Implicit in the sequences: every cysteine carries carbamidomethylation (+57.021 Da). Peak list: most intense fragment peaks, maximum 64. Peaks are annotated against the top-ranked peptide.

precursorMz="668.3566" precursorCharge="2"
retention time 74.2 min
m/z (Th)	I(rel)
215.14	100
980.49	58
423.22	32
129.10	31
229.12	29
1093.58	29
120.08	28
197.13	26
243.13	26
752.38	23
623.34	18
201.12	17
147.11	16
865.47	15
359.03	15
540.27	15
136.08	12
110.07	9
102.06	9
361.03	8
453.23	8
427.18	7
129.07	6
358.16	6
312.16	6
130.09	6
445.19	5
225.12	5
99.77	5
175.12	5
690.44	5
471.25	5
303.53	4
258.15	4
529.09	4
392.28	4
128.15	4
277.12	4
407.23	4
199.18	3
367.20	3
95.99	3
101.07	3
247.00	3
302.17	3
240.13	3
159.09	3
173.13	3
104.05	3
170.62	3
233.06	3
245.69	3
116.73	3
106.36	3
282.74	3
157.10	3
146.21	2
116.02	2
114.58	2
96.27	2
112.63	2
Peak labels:
mz,ion
147.11,y1 +K
423.22,y3 +FE
623.34,y5 +SI
752.38,y6 +E
865.47,y7 +L
980.49,y8 +D
1093.58,y9 +I
243.13,b2 +EI
471.25,b4 +ID
129.10,y1-H2O
130.09,y1-NH3
258.15,y2-H2O
225.12,b2-H2O
453.23,b4-H2O
102.06,a1
215.14,a2
173.13,int(SI-CO)
201.12,int(SI)
229.12,int(ID)
277.12,int(FE)
358.16,int(DLE)
445.19,int(DLES)
120.08,immonium F
Ranked matches:
1. EIIDLESIFEK (confidence 99%)
Mass error: +1.3 ppm
Matched intensity: 71%
Bond coverage: 7 of 10
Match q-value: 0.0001
Stretches of unproven order: E1-I2, S7-I8, F9-E10

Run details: Taxonomy: Schistosoma mansoni. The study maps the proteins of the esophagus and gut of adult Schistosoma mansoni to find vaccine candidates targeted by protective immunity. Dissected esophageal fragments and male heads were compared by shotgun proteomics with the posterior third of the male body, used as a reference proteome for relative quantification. Conditions of this sample: material: esophageal fragment; time: adult, 45 days after mouse infection. enzyme=trypsin.